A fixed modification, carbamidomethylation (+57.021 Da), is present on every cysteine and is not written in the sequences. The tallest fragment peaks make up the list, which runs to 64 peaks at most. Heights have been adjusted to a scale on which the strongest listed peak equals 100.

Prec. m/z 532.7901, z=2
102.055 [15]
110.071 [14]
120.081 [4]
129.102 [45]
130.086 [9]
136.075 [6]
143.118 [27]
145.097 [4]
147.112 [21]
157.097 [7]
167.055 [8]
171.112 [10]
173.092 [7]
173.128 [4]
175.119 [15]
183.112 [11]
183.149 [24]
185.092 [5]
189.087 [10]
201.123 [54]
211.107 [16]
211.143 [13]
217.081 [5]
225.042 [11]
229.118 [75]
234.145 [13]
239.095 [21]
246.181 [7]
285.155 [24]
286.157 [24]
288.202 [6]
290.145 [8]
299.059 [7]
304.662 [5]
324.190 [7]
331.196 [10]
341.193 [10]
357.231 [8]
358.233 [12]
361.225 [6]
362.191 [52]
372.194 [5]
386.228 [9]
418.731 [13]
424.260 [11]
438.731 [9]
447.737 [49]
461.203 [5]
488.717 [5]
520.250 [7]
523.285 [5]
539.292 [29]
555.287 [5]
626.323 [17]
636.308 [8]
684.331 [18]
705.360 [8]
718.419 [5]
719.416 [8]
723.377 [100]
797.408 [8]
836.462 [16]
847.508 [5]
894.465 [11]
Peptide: GIPIESHPSK, 99%
Molecular formula: C47H77N13O15; Calculated monoisotopic mass: 1063.5662 Da; Share of listed intensity explained: 27%; Bonds covered: 7 of 9; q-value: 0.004; Source protein: Ribonucleoside-diphosphate reductase (AXG93_1629s1110, A0A176WEY5); Residues: 462-471
Peak annotations:
imm E	102.06
imm H	110.07
y1-H2O+	129.10
y1-NH3+	130.09
a2+	143.12
y1+	147.11
b2+	171.11
y2+	234.15
y3+	331.20
y8-H2O++	438.73
y8++	447.74
y5+	555.29
y6+	684.33
y7+	797.41
y8+	894.47

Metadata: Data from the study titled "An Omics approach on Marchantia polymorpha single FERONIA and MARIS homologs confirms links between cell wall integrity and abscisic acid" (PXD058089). Sample species: Marchantia polymorpha. Experimental condition: run type: fraction series; material: thallus with rhizoids; pooled conditions: Tak-1, Tak-2, Mpfer-1, Mpmri-1; extract: strong cation exchange fractionation; fraction: SCX fraction 7. Enzyme: trypsin. The mass spectrometer used was Q Exactive Plus, with HCD as the fragmentation method.